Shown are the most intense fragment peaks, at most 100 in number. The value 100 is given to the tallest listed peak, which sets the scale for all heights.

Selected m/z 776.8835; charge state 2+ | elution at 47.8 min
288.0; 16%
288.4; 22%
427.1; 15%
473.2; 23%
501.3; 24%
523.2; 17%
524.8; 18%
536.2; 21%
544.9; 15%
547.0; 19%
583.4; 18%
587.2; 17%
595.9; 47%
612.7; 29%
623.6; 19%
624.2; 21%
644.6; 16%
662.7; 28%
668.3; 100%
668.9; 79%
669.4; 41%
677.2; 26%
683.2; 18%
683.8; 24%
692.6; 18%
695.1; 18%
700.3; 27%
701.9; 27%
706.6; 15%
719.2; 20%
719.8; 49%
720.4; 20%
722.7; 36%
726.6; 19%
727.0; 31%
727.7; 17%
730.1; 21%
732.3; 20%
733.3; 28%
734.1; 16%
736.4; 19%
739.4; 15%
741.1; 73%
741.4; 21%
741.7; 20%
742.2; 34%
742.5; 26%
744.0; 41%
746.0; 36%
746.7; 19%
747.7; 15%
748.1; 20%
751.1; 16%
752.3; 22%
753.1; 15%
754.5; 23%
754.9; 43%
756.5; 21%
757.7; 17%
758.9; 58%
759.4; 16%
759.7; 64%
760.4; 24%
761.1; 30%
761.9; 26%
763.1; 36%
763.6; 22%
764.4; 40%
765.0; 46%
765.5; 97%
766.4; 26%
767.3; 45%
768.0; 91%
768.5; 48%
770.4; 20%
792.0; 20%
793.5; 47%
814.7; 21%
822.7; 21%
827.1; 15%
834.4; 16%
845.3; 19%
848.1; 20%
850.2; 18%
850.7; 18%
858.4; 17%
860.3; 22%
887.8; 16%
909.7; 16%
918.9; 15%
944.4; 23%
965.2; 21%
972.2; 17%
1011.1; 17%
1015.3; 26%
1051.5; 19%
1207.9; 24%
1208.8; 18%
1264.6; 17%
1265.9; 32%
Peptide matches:
- SSSSSSSQGGGGVSLLR | 25%
Measured neutral mass: 1551.752 Da
Explained peaks: y2 288.0, y5 587.2, y6 644.6, b6 523.2, b10-H2O 834.4, precursor-H2O^2 768.0

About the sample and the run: The analysed material came from Arabidopsis thaliana. The sample: strain: Col-0; material: seedlings; time: 12 days growth; extract: Strep-Tactin affinity purification of TST-AGO1 complexes. The proteins were cleaved with trypsin. Fragmentation was carried out by CID, with Orbitrap Fusion as the instrument. The fragment scans are low resolution (about ±0.5 m/z).